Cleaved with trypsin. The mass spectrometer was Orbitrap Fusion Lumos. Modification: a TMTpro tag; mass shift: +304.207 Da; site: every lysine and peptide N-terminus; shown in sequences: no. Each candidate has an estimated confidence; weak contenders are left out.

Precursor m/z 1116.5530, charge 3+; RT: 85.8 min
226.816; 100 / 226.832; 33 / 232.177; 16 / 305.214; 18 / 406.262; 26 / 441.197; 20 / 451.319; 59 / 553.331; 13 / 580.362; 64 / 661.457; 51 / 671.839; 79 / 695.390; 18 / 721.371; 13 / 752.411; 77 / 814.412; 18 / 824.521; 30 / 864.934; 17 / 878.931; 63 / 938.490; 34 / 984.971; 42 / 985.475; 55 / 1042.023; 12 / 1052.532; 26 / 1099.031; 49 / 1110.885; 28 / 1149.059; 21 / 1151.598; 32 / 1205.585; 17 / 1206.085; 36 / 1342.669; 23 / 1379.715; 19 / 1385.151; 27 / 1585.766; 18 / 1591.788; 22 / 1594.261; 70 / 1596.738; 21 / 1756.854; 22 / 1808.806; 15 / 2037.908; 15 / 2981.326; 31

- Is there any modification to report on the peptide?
  No, none to report.

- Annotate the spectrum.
  671.839	b10^2
752.411	y4
580.362	y2
878.931	b13^2
451.319	y1
985.475	b15^2 isotope
1099.031	b17^2
984.971	b15^2
1206.085	b19^2 isotope
938.490	y5
1151.598	y7
1110.885	p-NH3^3
1052.532	y6
406.262	b1
1342.669	b10
1756.854	b13
1591.788	y11
441.197	int(PDLD)
1379.715	y9
305.214	intact tag
814.412	b12^2
695.390	y3
1205.585	b19^2
721.371	b11^2
553.331	b2

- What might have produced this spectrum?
  TFGFGAGREDVWEPDLDVNWGDEK
Estimated confidence: 0.99

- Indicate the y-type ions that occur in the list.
  y1, y2, y3, y4, y5, y6, y7, y9 and y11.

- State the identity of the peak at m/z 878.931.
  Identity of m/z 878.931: b13^2 - the first 13 residues (TFGFGAGREDVWE), charge 2+.